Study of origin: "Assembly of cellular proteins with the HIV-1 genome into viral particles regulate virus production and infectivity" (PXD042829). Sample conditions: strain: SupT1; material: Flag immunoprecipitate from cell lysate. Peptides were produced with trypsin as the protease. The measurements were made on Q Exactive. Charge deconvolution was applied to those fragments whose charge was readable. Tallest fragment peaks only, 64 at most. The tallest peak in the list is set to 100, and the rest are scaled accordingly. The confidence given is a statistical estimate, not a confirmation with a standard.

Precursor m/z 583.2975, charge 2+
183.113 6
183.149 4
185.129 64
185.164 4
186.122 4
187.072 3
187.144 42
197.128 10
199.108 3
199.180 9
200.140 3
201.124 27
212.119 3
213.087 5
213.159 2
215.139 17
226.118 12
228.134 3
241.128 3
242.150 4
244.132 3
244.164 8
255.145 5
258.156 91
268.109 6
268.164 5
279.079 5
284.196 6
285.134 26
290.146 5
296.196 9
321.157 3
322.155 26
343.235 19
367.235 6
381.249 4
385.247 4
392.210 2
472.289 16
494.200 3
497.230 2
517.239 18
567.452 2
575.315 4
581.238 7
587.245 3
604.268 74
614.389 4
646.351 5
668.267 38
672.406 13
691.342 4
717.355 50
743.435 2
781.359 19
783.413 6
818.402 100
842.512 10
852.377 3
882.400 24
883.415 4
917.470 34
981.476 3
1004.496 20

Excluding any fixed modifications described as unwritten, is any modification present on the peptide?
Yes: oxidation on M10.

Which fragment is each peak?
y8-CH4SO (818.402); y2-CH4SO (258.156); y6-CH4SO (604.268); b2 (185.129); y7-CH4SO (717.355); y6 (668.267); y9-CH4SO (917.470); y2 (322.155); y8 (882.400); y7 (781.359); y5-CH4SO (517.239); b7 (672.406); y5 (581.238); b4-H2O (367.235); b3 (284.196); b4 (385.247); y9 (981.476); y4 (494.200)

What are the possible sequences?
ALVTLSSGDM[Oxidation]R
ID confidence: 99%

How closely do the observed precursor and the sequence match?
Against the calculated m/z of 583.2977, the error is -0.4 ppm.

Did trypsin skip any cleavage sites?
It has none.

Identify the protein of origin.
Replication factor C subunit 5 (RFC5, P40937), residues 204 to 214.

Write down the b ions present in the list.
b2, b3, b4 and b7.